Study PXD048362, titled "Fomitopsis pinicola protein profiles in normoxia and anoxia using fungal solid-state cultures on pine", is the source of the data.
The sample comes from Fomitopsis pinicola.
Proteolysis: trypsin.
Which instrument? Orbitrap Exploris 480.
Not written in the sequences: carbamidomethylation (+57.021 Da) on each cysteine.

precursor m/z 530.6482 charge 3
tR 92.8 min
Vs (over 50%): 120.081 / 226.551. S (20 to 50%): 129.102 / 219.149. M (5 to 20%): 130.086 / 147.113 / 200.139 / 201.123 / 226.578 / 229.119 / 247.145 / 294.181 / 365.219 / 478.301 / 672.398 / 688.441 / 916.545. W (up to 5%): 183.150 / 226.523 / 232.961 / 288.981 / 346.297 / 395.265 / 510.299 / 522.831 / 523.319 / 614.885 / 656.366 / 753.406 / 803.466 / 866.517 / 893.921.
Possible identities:
#1 FVDLAKLDPILAFK (confidence 99%)
Theoretical neutral mass: 1588.9229 Da
Precursor mass error: -0.1 ppm
Bonds covered: 10 of 13
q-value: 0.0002
Residues the ladder does not order: F1-V2, L4-A5, P9-I10
Peaks accounted for: 120.08: F immonium, 129.10: y1-H2O, 130.09: y1-NH3, 147.11: y1, 200.14: int. AK, 201.12: int. DL-CO, 219.15: a2, 229.12: int. DL, 247.15: b2, 294.18: y2, 365.22: y3, 395.27: int. PILA, 478.30: y4, 522.83: y9++, 614.89: y11++, 656.37: b6-H2O, 672.40: y12++, 688.44: y6, 803.47: y7, 916.55: y8